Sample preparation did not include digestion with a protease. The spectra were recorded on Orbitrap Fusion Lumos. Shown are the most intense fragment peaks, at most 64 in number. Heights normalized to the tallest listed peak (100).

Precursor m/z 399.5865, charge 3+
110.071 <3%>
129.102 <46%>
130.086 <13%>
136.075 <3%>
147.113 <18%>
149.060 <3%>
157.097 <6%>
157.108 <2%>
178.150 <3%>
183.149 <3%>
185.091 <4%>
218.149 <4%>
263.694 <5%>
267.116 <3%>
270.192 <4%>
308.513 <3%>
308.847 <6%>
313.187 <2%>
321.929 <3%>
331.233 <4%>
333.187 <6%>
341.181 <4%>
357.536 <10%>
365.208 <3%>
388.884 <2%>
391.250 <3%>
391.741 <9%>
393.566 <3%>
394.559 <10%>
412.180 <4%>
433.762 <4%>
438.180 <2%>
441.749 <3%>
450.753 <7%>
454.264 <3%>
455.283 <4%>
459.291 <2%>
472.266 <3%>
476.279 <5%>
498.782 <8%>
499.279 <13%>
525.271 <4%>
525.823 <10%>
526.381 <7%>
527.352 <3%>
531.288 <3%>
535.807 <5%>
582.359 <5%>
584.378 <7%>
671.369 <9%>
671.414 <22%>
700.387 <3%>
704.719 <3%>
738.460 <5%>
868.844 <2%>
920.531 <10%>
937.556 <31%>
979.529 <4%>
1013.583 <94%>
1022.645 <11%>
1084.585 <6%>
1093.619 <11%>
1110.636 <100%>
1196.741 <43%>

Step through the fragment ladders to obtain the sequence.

A precursor at m/z 399.5865 with charge 3+ means a neutral mass of 1195.738 Da.

y fragments, read from the C-terminus, starting with one water and one proton (19.018):
y1 147.113: +128.095 = K
y3 331.233: +184.120 = possibly A + L/I (order not shown)
y4 459.291: +128.058 = Q
y6 671.369: +212.078 = possibly D + P (order not shown)
MH+ exceeds the last y ion by 525.38, corresponding to an unread stretch

b ladder as read from the N-terminus, with a proton (1.007) as the base:
b2 270.192: +269.185 = possibly L/I + R (order not shown)
b4 526.381: +256.189 = tentatively K + K
b6 738.460: +212.079 = possibly D + P (order not shown)
b8 937.556: +199.096 = possibly A + Q (order not shown)
Going from the last b ion to the whole peptide (MH+ minus water): 241.18 = possibly K + L/I (order not shown)

b 937.556 plus y 331.233 differs from the neutral mass plus two protons by 71.04 = A
b 937.556 plus y 147.113 differs from the neutral mass plus two protons by 113.08 = L/I

These steps get as far as (269.185 Da)(256.189 Da)(212.079 Da)QALK, leaving the gaps open. I and L are not distinguished.

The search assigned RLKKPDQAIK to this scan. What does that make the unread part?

RL weighs 269.185, for the gap of 269.185.
KK weighs 256.190, for the gap of 256.189.
PD weighs 212.080, for the gap of 212.079.
Its calculated mass is 1195.740 Da, and the precursor gives 1195.738.

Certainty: 99%
Fragment annotation: 129.10: y1-H2O | 1196.74: precursor | 937.56: b8 | 147.11: y1 | 130.09: y1-NH3 | 920.53: b8-NH3 | 525.82: b9++ | 671.37: y6 | 526.38: b4 | 263.69: b4++ | 738.46: b6 | 341.18: internal KPD | 433.76: b7++ | 270.19: b2 | 331.23: y3 | 455.28: y8-H2O++ | 412.18: internal PDQA | 313.19: internal QAI | 459.29: y4